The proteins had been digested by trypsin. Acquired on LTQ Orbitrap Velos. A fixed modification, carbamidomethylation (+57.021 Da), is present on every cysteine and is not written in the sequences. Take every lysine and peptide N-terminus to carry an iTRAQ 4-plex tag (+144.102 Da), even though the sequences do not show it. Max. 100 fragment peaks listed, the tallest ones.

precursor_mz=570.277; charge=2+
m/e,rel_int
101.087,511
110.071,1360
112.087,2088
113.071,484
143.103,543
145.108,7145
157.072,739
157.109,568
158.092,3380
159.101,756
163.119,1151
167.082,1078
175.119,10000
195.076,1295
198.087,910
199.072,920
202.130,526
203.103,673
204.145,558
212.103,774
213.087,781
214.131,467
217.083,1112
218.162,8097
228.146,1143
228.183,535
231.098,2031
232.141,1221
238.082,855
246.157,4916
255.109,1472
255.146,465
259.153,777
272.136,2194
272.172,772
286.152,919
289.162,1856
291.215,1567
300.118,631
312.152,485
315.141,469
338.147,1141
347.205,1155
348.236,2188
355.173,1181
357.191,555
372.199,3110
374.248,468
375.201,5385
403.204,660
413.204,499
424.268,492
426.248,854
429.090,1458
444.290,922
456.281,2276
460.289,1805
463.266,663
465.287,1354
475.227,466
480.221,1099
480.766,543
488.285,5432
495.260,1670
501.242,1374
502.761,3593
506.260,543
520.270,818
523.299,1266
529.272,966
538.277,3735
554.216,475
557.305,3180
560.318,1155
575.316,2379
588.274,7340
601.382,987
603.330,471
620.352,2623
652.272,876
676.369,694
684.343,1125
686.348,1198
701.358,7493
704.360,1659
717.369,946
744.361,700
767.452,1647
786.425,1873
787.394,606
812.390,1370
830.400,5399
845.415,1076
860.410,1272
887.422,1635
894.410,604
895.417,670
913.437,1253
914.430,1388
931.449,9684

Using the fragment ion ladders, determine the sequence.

Precursor at m/z 570.277 and 2+, hence neutral mass 1138.539 Da.

y ladder from the C-terminus, baseline water + proton = 19.018:
y1 175.119: +156.101 = R
y2 289.162: +114.043 = N
y? 652.272: +363.110 = an unresolved gap
Whole peptide (MH+) minus the last y ion: 487.27 = an unresolved gap

For the b series, read from the N-terminus and start from a proton (1.007):
b1 246.157: +245.150 = T with the terminal +144.10
b2 375.201: +129.044 = E
b3 488.285: +113.084 = L/I
b4 575.316: +87.031 = S
b5 704.360: +129.044 = E
Remainder from the last b ion to MH+ minus water: 417.18 = an unresolved gap

b 704.360 plus y 289.162 differs from the neutral mass plus two protons by 147.03 = M(+15.99)

Assigned peptide TEISEM[+15.9949]NR, theoretical mass 1138.541 Da. The mass differences alone cannot distinguish L from I.

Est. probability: 99%
Ion assignments:
y(1): 175.119
y(2): 289.162
y(5): 652.272
b(1): 246.157
b(2): 375.201
b(3): 488.285
b(4): 575.316
b(5): 704.360
y(1)-H2O: 157.109
y(1)-NH3: 158.092
y(2)-NH3: 272.136
y(3)-CH4SO: 372.199
y(4)-CH4SO: 501.242
y(5)-CH4SO: 588.274
y(6)-CH4SO: 701.358
y(7)-CH4SO: 830.400
b(2)-H2O: 357.191
b(4)-H2O: 557.305
b(5)-H2O: 686.348
b(6)-CH4SO: 787.394
a(1): 218.162
a(2): 347.205
a(3): 460.289
a(5): 676.369
prec-CH4SO^2: 538.277
R-NH3 immonium: 112.087
intact tag: 145.108